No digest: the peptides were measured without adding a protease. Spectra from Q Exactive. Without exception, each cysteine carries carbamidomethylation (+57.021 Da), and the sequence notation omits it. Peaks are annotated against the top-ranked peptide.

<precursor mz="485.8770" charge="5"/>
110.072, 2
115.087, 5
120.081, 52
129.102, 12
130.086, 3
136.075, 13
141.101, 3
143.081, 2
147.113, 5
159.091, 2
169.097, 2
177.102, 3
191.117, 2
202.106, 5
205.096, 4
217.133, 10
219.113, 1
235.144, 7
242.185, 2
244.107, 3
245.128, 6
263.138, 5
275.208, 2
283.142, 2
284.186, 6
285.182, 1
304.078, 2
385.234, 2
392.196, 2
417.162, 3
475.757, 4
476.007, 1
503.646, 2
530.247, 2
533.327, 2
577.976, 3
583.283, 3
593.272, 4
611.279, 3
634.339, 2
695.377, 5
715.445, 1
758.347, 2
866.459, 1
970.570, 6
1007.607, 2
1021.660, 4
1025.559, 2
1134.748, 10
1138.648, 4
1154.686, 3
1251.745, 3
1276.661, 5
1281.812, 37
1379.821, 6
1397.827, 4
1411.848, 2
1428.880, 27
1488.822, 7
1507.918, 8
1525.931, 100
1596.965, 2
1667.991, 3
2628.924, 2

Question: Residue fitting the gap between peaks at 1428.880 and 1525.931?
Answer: It works out to 97.051, which fits proline (P) (residue mass 97.053).

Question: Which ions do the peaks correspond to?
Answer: y1 +K = 147.11; y2 +K = 275.21; y8 = 1021.66; y9 +I = 1134.75; y10 +F = 1281.81; y11 +F = 1428.88; y12 +P = 1525.93; y13 +A = 1596.97; y14 +A = 1667.99; b2 +VY = 263.14; b6 = 611.28; b7 +F = 758.35; y1-H2O = 129.10; y1-NH3 = 130.09; y11-NH3 = 1411.85; b2-H2O = 245.13; b3-H2O = 392.20; b6-H2O = 593.27; a2 = 235.14; a6 = 583.28; AA-CO internal = 115.09; AP-CO internal = 141.10; AA internal = 143.08; AP internal = 169.10; FG-CO internal = 177.10; FA-CO internal = 191.12; FG internal = 205.10; FA internal = 219.11; LK internal = 242.19; H immonium = 110.07; F immonium = 120.08; Y immonium = 136.08

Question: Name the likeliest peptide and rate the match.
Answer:
1) VYFGSGFAAPFFIVRHQLLKK: almost certain

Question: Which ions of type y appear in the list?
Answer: y1, y2, y8, y9, y10, y11, y12, y13 and y14.

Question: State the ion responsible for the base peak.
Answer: The peak at m/z 1525.931 belongs to y12, i.e. the last 12 residues (PFFIVRHQLLKK), charge 1+.

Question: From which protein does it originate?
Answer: Cytochrome c oxidase subunit 7C, mitochondrial (Cox7c, P17665), residues 43 to 63.

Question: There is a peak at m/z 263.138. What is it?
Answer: m/z 263.138 is assigned as b2, that is, the first 2 residues (VY), charge 1+.